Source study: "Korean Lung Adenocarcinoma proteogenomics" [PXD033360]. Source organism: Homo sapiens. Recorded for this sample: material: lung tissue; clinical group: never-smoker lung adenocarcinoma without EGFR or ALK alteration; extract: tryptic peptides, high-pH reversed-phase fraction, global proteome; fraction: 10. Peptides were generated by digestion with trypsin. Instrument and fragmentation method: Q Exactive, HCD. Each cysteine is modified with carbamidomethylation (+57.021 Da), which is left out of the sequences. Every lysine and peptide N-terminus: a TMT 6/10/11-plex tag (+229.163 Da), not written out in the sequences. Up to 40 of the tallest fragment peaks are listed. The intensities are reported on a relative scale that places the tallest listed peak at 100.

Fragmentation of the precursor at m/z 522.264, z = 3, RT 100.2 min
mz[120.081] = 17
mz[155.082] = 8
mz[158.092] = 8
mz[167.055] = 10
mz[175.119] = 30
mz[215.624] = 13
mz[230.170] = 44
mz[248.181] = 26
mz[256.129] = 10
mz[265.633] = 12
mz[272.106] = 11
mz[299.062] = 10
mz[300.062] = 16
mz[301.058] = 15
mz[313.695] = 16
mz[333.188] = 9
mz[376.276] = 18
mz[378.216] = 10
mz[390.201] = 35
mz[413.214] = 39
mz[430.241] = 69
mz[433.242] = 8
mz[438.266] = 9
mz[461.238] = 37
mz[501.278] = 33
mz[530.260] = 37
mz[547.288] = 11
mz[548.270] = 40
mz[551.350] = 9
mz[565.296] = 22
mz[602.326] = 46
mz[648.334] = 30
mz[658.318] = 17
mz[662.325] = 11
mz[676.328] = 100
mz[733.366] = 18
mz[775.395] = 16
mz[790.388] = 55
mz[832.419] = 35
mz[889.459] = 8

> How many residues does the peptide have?
Number of residues: 13.

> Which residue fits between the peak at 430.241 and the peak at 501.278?
They sit 71.037 apart, and that matches alanine (A) (residue mass 71.037).

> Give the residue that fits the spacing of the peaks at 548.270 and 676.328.
The residue mass of glutamine (Q) is 128.059, which matches the gap of 128.058.

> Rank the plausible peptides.
1) CASQVGMTAPGTR	99%

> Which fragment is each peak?
155.082 = internal PG, 158.092 = y1-NH3+, 175.119 = y1+, 215.624 = y4++, 230.170 = tag ion, 256.129 = internal PGT, 333.188 = y3+, 390.201 = b1+, 413.214 = y4-NH3+, 430.241 = y4+, 433.242 = a2+, 461.238 = b2+, 501.278 = y5+, 530.260 = b3-H2O+, 548.270 = b3+, 602.326 = y6+, 648.334 = a4+, 658.318 = b4-H2O+, 676.328 = b4+, 733.366 = y7+, 775.395 = b5+, 790.388 = y8+, 832.419 = b6+, 889.459 = y9+

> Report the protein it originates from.
Calponin-2 (CNN2, Q99439), residues 215 to 227.

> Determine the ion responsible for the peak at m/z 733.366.
That peak, m/z 733.366, is y7+: the last 7 residues (MTAPGTR), charge 1+.

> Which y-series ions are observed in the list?
y1, y3, y4, y5, y6, y7, y8 and y9.